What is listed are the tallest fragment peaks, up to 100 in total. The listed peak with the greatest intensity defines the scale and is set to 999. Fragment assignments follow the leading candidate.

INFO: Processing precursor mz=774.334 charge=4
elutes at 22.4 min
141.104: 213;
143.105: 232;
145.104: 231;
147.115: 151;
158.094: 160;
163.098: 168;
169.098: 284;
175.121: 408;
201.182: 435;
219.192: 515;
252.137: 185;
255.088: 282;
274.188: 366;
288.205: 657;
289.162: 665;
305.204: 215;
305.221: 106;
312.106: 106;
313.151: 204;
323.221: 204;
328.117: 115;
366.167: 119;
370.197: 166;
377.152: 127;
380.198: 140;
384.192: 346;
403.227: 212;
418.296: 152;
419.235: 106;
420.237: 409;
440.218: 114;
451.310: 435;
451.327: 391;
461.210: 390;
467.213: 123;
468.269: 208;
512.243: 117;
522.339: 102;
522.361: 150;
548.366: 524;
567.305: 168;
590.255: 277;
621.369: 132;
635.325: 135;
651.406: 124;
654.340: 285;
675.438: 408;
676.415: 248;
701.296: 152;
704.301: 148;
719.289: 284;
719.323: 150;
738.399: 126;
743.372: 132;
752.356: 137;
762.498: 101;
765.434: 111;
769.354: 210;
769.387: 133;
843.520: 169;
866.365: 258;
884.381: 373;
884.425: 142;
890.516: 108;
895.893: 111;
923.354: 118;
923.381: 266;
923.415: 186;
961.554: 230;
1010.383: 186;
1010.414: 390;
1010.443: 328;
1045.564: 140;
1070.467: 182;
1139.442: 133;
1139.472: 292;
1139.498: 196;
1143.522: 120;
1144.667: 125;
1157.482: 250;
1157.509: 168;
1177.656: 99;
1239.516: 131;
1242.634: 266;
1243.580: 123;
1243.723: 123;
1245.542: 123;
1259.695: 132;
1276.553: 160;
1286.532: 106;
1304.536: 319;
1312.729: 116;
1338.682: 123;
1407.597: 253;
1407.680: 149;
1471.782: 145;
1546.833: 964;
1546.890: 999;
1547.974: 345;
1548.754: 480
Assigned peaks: 175.121 (y1); 289.162 (y3); 461.210 (y5); 590.255 (y6); 719.289 (y7); 866.365 (y8); 923.381 (y9); 1010.414 (y10); 1239.516 (y12); 1407.597 (y14); 704.301 (y14^2+); 895.893 (y19^2+); 420.237 (b1); 567.305 (b2); 654.340 (b3); 769.354 (b4); 884.381 (b5); 1070.467 (b7); 1157.482 (b8); 1304.536 (b9); 158.094 (y1-NH3); 701.296 (y7-H2O); 1139.472 (b8-H2O); 1286.532 (b9-H2O); 1276.553 (a9); 313.151 (internal PASG)
Peptide candidates:
* [iTRAQ8plex]-DFSN[Deamidated]DEGSFPASGAPATQSGFEEGDGGR | almost certain, 98%
Modified residues: an iTRAQ 8-plex tag on the N-terminus and deamidation on N4
Formula: C123[13C]7H188N35[15N]O52
Intensity explained: 29%
Backbone bonds with an ion: 18 of 27
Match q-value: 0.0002

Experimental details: This one is from Arachis hypogaea. Sample details: run type: fraction series; material: shell; extract: high-pH reversed-phase peptide fraction; itraq channels: mixed treatment conditions. Digested with trypsin. The mass spectrometer was TripleTOF 5600.